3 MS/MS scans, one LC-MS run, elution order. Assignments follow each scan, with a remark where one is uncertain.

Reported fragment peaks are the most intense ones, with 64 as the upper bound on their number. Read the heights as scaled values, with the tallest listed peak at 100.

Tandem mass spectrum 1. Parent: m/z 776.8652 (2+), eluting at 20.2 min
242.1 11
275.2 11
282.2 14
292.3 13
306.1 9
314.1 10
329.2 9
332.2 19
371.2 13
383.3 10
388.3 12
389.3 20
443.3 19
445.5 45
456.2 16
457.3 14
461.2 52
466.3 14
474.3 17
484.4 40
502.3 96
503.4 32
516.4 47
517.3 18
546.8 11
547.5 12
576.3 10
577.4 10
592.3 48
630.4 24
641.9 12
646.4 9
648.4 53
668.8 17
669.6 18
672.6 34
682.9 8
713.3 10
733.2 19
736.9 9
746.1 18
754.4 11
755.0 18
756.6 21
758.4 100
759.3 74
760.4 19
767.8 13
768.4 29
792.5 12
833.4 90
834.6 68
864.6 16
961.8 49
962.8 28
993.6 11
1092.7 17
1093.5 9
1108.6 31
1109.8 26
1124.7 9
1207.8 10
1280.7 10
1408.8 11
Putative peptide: SEEDMKGSEDLK(+57.02)K
Probability correct: 45%
Also possible: SEEDMKGSE(+57.02)DLKK [15%]; SEEDMKGSED(+57.02)LKK [5%]; something else [35%]
The fragments leave the site open.
Peak assignments (first sequence):
* 332.2 = y2
* 443.3 = b4-H2O
* 445.5 = y3
* 461.2 = b4
* 592.3 = b5
* 668.8 = y11++
* 767.8 = precursor-H2O++
* 833.4 = y7
* 864.6 = b8
* 961.8 = y8
* 962.8 = y8 isotope
* 993.6 = b9
* 1092.7 = y9
* 1093.5 = y9 isotope
* 1108.6 = b10
* 1109.8 = b10 isotope
* 1207.8 = y10

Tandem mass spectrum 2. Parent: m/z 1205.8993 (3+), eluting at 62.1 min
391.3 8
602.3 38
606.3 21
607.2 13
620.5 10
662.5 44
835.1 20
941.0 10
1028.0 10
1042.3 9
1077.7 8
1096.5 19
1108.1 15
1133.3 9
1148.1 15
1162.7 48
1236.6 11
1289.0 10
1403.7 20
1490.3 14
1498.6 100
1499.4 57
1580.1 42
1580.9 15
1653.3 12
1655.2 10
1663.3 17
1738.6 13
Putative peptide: EAQKYPNAELAWC(+57.02)QEEHKN(+0.98)QGYYDYVKPR
Probability correct: 60%
Also possible: EAQKYPNAELAWC(+57.02)QEEHKNQ(+0.98)GYYDYVKPR [20%]; something else [20%]
The fragments leave the site open.
Peak assignments (first sequence):
* 602.3 = b5-H2O
* 620.5 = b5
* 662.5 = y5
* 835.1 = y13++
* 1028.0 = y16++
* 1108.1 = y17++
* 1148.1 = b28+++
* 1236.6 = y19++
* 1289.0 = y10
* 1403.7 = y11
* 1498.6 = y24++
* 1580.1 = y25++

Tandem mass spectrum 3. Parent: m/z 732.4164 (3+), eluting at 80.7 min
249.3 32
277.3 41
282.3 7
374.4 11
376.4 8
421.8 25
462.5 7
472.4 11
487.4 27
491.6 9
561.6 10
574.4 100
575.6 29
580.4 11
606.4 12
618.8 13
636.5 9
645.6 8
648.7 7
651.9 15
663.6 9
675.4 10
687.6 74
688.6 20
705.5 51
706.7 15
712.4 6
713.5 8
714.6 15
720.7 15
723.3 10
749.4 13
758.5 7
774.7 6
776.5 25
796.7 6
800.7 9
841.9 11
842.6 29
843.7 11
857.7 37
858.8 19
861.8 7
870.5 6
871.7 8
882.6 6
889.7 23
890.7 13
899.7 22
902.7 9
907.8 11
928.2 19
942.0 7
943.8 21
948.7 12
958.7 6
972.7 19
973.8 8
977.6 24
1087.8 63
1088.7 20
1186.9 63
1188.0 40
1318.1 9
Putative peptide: (+57.02)-ELVDGKLILTLTHGSVVSTR
Probability correct: 30%
Also possible: E(+57.02)LVDGKLILTLTHGSVVSTR [5%]; something else [65%]
The fragments leave the site open.
Peak assignments (first sequence):
* 282.3 = b2-H2O
* 421.8 = y8++
* 462.5 = y4
* 472.4 = y9++
* 648.7 = y6
* 687.6 = y7-H2O
* 688.6 = y7-H2O isotope
* 705.5 = y7
* 706.7 = y7 isotope
* 749.4 = y14++
* 774.7 = b14++
* 841.9 = y16++
* 842.6 = y8
* 843.7 = y8 isotope
* 943.8 = y9
* 948.7 = y18++

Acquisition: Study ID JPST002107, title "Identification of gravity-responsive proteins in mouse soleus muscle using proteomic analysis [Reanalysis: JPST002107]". The sample comes from Mus musculus. Cleavage enzyme: trypsin. Instrument used: LTQ Orbitrap Elite. Fragmentation used: CID. Fragments were measured at unit resolution, so match them within 0.5 m/z.